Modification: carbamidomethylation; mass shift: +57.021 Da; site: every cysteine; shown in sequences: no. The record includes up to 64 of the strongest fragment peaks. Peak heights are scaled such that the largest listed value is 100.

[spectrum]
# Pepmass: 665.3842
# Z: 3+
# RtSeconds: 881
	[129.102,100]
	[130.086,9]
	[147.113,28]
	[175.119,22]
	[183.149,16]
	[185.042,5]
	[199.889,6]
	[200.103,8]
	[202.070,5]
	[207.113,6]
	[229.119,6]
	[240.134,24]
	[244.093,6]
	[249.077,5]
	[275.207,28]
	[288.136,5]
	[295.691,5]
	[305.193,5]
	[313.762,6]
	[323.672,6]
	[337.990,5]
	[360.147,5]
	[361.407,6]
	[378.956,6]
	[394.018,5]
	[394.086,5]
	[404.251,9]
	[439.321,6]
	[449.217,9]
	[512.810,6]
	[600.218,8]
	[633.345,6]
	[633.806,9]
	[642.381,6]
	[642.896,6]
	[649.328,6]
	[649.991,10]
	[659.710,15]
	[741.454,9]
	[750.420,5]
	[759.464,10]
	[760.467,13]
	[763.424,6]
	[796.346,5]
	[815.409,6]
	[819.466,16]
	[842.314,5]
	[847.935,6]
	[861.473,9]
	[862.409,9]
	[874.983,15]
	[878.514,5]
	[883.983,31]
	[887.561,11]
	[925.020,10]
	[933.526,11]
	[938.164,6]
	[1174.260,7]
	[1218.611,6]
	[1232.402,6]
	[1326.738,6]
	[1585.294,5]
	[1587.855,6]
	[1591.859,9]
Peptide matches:
  KVELNEEKHKELIEKK, 99%
Mods: none
Elemental formula: C88H152N24O28
Intensity explained: 46%
Protein match: Coiled-coil domain-containing protein 152 (CCDC152, Q4G0S7)
Taxon: Homo sapiens
Measured neutral mass: 1993.131 Da
Order taken from the database: L4-K8, E11-I13
Fragment matches:
- y1, 147.11
- y2, 275.21
- y3, 404.25
- y6, 759.46
- y7, 887.56
- y8 2+, 512.81
- y13 2+, 819.47
- y14 2+, 883.98
- y15 2+, 933.53
- y1-H2O, 129.10
- y1-NH3, 130.09
- y6-H2O, 741.45
- y14-H2O 2+, 874.98
- y15-NH3 2+, 925.02
- precursor-NH3 3+, 659.71

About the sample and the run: Species sampled: Homo sapiens. Conditions of this sample: clinical group: histologically normal; time: fetal; material: ovary; extract: basic reversed-phase peptide fractionation; method: basic reversed-phase fractionation, LTQ Orbitrap Elite; fraction: 18. Enzyme used for proteolysis: trypsin. Fragmented by HCD.